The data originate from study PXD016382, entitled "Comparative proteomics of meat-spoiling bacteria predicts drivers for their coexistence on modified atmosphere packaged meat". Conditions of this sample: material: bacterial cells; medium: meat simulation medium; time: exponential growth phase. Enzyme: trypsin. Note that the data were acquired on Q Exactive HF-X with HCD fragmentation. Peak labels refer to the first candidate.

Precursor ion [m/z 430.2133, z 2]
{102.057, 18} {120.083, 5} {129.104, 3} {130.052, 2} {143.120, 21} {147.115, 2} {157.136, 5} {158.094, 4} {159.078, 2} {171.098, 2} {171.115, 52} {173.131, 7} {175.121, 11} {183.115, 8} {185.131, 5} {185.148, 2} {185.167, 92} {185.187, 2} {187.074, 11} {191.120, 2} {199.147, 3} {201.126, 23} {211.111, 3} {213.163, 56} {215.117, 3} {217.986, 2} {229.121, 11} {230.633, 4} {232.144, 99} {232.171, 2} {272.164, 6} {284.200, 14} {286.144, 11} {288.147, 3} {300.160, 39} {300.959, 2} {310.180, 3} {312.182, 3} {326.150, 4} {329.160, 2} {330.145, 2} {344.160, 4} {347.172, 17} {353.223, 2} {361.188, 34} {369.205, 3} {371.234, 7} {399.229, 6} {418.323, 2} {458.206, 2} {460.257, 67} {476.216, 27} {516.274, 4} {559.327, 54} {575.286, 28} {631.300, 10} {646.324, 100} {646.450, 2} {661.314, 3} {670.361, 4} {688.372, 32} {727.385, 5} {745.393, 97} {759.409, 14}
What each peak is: y1 = 175.121 | y2 = 232.144 | y3 = 369.205 | y4 = 516.274 | y5 = 631.300 | b2 = 229.121 | y1-NH3 = 158.094 | y2-NH3 = 215.117 | b2-H2O = 211.111 | a2 = 201.126 | Imm-F = 120.083
Rank 1: DIDFHGR
Posterior probability: 0.98
Alternatives: n/a
Modifications: none
Elemental formula: C37H54N12O12
Intensity explained: 16%
Bond coverage: 5 of 6
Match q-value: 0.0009
Residues whose order the peaks leave open: D1-I2
Looks chimeric with: LGEVVEGR (2+, m/z 429.74): b2 = 171.115 | b3 = 300.160 | y3 = 361.188 | b4 = 399.229 | y4 = 460.257 | y5 = 559.327 | y6 = 688.372 | y7 = 745.393